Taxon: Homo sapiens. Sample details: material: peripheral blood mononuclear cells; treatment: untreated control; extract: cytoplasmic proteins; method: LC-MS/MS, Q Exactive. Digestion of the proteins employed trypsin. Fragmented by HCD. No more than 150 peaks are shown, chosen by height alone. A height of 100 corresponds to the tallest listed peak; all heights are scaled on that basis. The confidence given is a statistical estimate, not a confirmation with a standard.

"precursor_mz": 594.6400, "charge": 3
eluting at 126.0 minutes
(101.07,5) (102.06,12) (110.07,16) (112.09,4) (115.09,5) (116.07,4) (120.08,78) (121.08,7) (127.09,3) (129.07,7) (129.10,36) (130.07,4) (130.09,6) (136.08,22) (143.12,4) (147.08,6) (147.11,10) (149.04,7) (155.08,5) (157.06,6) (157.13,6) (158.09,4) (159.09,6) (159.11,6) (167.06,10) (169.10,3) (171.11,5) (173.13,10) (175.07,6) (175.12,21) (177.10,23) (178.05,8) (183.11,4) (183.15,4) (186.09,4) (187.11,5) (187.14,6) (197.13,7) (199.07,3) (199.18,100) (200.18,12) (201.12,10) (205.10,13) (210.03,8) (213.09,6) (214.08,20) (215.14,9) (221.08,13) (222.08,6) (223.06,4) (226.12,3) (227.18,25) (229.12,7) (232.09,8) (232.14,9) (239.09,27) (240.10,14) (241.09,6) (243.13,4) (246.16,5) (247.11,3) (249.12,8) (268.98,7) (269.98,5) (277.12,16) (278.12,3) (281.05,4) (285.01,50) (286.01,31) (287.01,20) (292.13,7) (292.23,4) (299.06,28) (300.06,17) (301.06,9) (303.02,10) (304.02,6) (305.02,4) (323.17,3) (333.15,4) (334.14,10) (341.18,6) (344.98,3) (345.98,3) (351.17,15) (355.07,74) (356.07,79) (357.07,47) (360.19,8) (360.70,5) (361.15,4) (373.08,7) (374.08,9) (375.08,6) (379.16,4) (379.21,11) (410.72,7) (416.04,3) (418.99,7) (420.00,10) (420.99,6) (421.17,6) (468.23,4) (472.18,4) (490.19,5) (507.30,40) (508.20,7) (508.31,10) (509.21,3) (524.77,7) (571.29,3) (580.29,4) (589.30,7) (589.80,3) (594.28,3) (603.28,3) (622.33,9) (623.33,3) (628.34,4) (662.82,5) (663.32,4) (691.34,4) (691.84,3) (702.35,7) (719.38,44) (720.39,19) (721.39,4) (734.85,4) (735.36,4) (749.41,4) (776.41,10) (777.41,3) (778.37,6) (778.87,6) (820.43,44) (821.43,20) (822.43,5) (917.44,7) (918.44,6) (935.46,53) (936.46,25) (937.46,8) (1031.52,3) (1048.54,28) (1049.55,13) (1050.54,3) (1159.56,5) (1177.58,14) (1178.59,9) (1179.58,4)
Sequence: LLSSGFEIDTPDKFGR
Confidence in the match: 99%
Modifications: none
Formula: C80H124N20O26
Monoisotopic mass: 1780.8996 Da
Error: -0.8 ppm
Taxon: Homo sapiens
Measured neutral mass: 1780.898 Da
Annotated peaks: 102.06 [immonium E], 112.09 [immonium R-NH3], 120.08 [immonium F], 121.08 [immonium F iso1], 158.09 [y1-NH3], 175.12 [y1], 199.18 [a2], 200.18 [a2 iso1], 214.08 [int(SSG-H2O)], 227.18 [b2], 232.09 [int(SSG)], 232.14 [y2], 292.13 [int(SGF)], 334.14 [int(GFE)], 341.18 [int(PDK)], 360.19 [y6(2+)], 360.70 [y6(2+) iso1], 379.16 [int(SSGF)], 379.21 [y3], 410.72 [y7(2+)], 421.17 [int(SGFE)], 468.23 [y8(2+)], 507.30 [y4], 508.31 [y4 iso1], 524.77 [y9(2+)], 580.29 [y10-H2O(2+)], 589.30 [y10(2+)], 589.80 [y10(2+) iso1], 622.33 [y5], 623.33 [y5 iso1], 662.82 [y11(2+)], 663.32 [y11(2+) iso1], 691.34 [y12(2+)], 691.84 [y12(2+) iso1], 702.35 [b13(2+)], 719.38 [y6], 720.39 [y6 iso1], 721.39 [y6 iso2], 734.85 [y13(2+)], 735.36 [y13(2+) iso1], 778.37 [y14(2+)], 778.87 [y14(2+) iso1], 820.43 [y7], 821.43 [y7 iso1], 822.43 [y7 iso2], 917.44 [y8-H2O], 918.44 [y8-H2O iso1], 935.46 [y8], 936.46 [y8 iso1], 937.46 [y8 iso2], 1031.52 [y9-NH3], 1048.54 [y9], 1049.55 [y9 iso1], 1050.54 [y9 iso2], 1177.58 [y10], 1178.59 [y10 iso1]